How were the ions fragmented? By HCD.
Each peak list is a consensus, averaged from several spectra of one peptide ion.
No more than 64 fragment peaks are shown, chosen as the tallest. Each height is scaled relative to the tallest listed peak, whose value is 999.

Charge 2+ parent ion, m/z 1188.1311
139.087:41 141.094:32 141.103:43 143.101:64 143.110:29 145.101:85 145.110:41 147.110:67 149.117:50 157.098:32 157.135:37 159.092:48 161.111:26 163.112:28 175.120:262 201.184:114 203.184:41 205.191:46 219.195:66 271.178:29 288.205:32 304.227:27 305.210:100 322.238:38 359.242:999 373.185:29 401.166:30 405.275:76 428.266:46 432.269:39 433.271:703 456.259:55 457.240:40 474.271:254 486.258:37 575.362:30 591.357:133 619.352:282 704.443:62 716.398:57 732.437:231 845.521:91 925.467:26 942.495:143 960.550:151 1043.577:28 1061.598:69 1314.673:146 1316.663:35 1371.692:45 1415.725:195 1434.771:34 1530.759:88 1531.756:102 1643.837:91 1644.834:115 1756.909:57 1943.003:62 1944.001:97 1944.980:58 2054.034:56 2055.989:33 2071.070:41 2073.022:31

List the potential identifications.
#1 (itraq8)-QWIIDTPFQPELEN(deam)AIR (99%)

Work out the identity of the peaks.
159.092 imm. W, 175.120 y1, 271.178 y2-NH3, 288.205 y2, 305.210 cleaved tag, 359.242 y3, 373.185 int(PFQ), 405.275 a1, 433.271 b1, 456.259 y4-H2O, 457.240 y4-NH3, 474.271 y4, 591.357 a2, 619.352 b2, 704.443 a3, 716.398 y6, 732.437 b3, 845.521 b4, 925.467 y8-NH3, 942.495 y8, 960.550 b5, 1043.577 b6-H2O, 1061.598 b6, 1314.673 y11, 1415.725 y12, 1530.759 y13, 1531.756 y13 iso1, 1643.837 y14, 1644.834 y14 iso1, 1756.909 y15, 1943.003 y16, 1944.001 y16 iso1, 1944.980 y16 iso2

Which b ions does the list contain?
b1, b2, b3, b4, b5 and b6.

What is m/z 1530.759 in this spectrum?
m/z 1530.759 is y13: the last 13 residues (DTPFQPELENAIR), charge 1+.

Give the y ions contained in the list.
y1, y2, y3, y4, y6, y8, y11, y12, y13, y14, y15 and y16.